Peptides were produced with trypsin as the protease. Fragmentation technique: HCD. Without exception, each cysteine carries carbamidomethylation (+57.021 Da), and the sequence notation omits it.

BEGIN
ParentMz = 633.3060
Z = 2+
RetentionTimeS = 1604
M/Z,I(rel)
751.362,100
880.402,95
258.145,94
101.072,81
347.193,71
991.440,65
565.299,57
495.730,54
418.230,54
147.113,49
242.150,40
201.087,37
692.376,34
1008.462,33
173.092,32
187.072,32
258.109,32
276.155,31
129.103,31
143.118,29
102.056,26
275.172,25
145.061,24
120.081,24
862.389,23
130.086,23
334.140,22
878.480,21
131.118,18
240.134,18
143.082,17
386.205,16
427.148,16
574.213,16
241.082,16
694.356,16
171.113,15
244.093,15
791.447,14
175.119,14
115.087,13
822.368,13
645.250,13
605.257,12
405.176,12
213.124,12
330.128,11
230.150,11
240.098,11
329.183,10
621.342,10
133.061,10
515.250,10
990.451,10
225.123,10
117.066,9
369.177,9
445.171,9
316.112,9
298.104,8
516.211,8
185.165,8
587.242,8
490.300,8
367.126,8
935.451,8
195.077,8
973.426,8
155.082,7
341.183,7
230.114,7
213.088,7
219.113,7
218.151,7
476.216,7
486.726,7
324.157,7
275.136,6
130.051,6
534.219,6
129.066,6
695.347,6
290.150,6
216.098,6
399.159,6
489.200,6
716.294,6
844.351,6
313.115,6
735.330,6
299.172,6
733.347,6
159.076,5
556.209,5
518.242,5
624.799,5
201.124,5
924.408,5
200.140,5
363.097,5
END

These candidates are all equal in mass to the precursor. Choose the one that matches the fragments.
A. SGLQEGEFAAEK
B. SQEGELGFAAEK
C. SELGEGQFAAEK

A, SGLQEGEFAAEK. Per candidate, the matched b and y ions number 13 for A, 7 for B and 6 for C.

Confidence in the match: confident, 99%
Explained peaks: 101.072 Imm-Q; 102.056 Imm-E; 115.087 int AA-CO; 117.066 a2; 120.081 Imm-F; 129.103 y1-H2O; 130.086 y1-NH3; 143.082 int AA; 143.118 int GL-CO; 145.061 b2; 147.113 y1; 159.076 int EG-CO; 171.113 int GL; 173.092 int AE-CO; 187.072 int EG; 201.087 int AE; 219.113 int FA; 230.114 int QE-CO; 230.150 a3; 240.098 int QE-H2O; 240.134 b3-H2O; 242.150 int LQ; 258.109 int QE; 258.145 b3; 276.155 y2; 290.150 int FAA; 298.104 int EGE-H2O; 299.172 int GLQ; 316.112 int EGE; 329.183 y3-H2O; 334.140 int GEF; 347.193 y3; 369.177 b4-NH3; 386.205 b4; 405.176 int GEFA; 418.230 y4; 495.730 y9-H2O^2; 515.250 b5; 565.299 y5; 733.347 y7-H2O; 751.362 y7; 862.389 y8-H2O; 880.402 y8; 973.426 b10-NH3; 990.451 b10; 991.440 y9-NH3; 1008.462 y9